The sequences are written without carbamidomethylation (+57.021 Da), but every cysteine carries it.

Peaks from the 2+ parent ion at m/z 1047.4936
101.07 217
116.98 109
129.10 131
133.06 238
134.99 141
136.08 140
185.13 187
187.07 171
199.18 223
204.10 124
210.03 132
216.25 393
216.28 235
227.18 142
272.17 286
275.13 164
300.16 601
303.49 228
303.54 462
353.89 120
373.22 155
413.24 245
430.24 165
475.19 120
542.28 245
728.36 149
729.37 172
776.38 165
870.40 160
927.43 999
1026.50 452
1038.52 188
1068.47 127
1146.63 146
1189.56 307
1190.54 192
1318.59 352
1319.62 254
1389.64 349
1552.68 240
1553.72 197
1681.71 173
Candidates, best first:
- DALLEYAEYVGNYYGTPR [99%]
Monoisotopic mass: 2092.9742 Da; Error: -0.7 ppm; Bonds covered: 13 of 17; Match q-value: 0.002; Order taken from the database: D1-A2, N12-Y14, P17-R18
Explained peaks: [(272.17, "y(2)"), (373.22, "y(3)"), (430.24, "y(4)"), (870.40, "y(7)"), (927.43, "y(8)"), (1026.50, "y(9)"), (1189.56, "y(10)"), (1318.59, "y(11)"), (1389.64, "y(12)"), (1552.68, "y(13)"), (187.07, "b(2)"), (300.16, "b(3)"), (413.24, "b(4)"), (542.28, "b(5)"), (776.38, "b(7)"), (185.13, "int AL"), (136.08, "Y immonium")]

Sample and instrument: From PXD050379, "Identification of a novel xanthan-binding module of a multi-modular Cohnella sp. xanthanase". This one is from Cohnella sp. The sample: strain: 56 VKM B-36720; genome: JAZDQE000000000; material: culture supernatant (secretome); extract: in-gel tryptic digest. Digested with trypsin. Instrument: Q Exactive HF (fragmentation by HCD).